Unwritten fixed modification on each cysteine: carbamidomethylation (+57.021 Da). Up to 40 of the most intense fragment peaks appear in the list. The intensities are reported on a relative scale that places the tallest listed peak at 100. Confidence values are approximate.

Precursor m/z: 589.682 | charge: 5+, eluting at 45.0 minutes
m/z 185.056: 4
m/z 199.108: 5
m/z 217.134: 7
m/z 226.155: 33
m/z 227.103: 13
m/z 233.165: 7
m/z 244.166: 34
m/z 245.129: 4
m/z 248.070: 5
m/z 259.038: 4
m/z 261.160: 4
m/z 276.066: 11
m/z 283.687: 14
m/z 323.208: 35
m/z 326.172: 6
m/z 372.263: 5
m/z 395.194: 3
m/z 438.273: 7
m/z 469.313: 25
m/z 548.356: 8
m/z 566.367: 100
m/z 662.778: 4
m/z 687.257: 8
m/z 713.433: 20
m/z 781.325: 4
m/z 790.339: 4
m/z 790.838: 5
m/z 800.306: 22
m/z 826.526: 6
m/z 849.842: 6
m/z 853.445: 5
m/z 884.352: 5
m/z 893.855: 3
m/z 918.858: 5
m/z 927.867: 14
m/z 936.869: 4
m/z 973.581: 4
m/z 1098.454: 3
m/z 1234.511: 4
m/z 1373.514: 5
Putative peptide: DCGCKPCICTVPEVSSVFIFPPKPK plus a sodium ion in place of a proton (+21.982 Da), site not determined - 0.40
Assignments: {"y(5)+": 566.367, "PPK internal": 323.208, "y(2)+": 244.166, "y(2)-H2O+": 226.155, "y(4)+": 469.313, "b(13)++": 800.306, "y(6)+": 713.433, "b(16)-H2O++": 927.867, "y(5)++": 283.687, "PE internal": 227.103, "b(11)++": 687.257, "FI-CO internal": 233.165, "FP-CO internal": 217.134, "VPE internal": 326.172, "y(7)+": 826.526, "b(14)++": 849.842, "y(3)+": 372.263, "PE-CO internal": 199.108, "b(11)+": 1373.514, "b(15)-H2O++": 884.352, "b(16)++": 936.869, "y(8)+": 973.581, "FP internal": 245.129, "FI internal": 261.160}

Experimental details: Sample species: Homo sapiens. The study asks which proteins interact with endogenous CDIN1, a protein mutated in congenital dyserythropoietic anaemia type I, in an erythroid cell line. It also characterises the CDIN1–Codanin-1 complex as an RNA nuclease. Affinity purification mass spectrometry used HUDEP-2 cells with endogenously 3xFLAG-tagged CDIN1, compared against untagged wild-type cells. The sample: strain: HUDEP-2. Protein cleavage by trypsin. Acquisition details: instrument Q Exactive, fragmentation HCD.